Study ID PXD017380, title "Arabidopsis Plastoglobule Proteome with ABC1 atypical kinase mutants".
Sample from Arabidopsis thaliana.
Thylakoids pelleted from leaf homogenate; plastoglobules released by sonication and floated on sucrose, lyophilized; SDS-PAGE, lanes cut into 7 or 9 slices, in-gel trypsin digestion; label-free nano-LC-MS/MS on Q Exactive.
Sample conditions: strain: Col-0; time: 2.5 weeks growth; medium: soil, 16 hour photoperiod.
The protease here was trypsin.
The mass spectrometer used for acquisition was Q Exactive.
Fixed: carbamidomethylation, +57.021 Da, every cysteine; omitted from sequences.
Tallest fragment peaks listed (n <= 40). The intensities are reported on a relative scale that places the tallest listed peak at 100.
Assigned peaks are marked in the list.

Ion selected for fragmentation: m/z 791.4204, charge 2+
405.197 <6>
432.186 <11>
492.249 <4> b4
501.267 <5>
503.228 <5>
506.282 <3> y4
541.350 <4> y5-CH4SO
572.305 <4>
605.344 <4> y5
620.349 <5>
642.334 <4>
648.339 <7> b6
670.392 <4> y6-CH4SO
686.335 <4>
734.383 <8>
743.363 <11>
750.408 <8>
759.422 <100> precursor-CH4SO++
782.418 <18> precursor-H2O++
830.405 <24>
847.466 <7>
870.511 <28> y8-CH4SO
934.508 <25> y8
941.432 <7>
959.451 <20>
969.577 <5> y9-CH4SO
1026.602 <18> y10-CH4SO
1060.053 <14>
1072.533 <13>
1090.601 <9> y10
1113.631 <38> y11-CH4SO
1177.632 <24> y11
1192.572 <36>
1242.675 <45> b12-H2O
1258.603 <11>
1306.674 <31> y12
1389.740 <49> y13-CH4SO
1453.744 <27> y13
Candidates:
1. KFESGVSLEVIAM[Oxidation]R [very strong, 99%]
Modifications: oxidation on M13
Chemical formula: C69H116N18O22S
Theoretical neutral mass: 1580.8232 Da
Error: +1.9 ppm
Backbone bonds with an ion: 7 of 13
Measured neutral mass: 1580.826 Da
Order taken from the database: G5-V6, S7-E9, I11-R14